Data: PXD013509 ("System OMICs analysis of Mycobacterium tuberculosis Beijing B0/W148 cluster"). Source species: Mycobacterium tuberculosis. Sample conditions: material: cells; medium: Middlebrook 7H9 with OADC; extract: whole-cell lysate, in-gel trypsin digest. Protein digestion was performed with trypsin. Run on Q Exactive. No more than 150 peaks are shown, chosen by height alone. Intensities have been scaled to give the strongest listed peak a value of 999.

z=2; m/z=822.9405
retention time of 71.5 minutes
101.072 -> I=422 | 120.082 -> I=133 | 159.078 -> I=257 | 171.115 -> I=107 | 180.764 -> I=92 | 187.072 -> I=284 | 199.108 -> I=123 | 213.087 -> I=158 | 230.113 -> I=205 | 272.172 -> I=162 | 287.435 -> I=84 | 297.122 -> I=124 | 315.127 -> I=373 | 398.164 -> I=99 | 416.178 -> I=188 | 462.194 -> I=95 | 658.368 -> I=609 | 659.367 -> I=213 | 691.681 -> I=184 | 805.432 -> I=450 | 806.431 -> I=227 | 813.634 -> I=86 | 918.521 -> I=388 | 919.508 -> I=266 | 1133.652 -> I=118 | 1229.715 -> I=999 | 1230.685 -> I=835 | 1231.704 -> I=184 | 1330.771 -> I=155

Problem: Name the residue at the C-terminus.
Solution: That is arginine (R).

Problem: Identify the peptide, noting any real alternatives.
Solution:
* DAQTPTLLFPFAAPR - 0.99

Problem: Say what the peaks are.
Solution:
101.072  Q immonium
120.082  F immonium
159.078  a2
187.072  b2
199.108  int. TP
230.113  int. QT
272.172  y2
297.122  b3-H2O
315.127  b3
398.164  b4-H2O
416.178  b4
658.368  y6
659.367  y6 13C
805.432  y7
806.431  y7 13C
918.521  y8
1229.715  y11

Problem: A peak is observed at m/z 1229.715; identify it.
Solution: m/z 1229.715 is y11: the last 11 residues (PTLLFPFAAPR), charge 1+.

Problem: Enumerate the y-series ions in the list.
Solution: y2, y6, y7, y8 and y11.

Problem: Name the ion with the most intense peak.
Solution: The annotation at m/z 1229.715 is y11, which stands for the last 11 residues (PTLLFPFAAPR), charge 1+.

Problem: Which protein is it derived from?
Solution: Fatty acid synthase (fas, A0ABD4PYJ0), residues 2210 to 2224 (other genes whose proteins hold it: 1).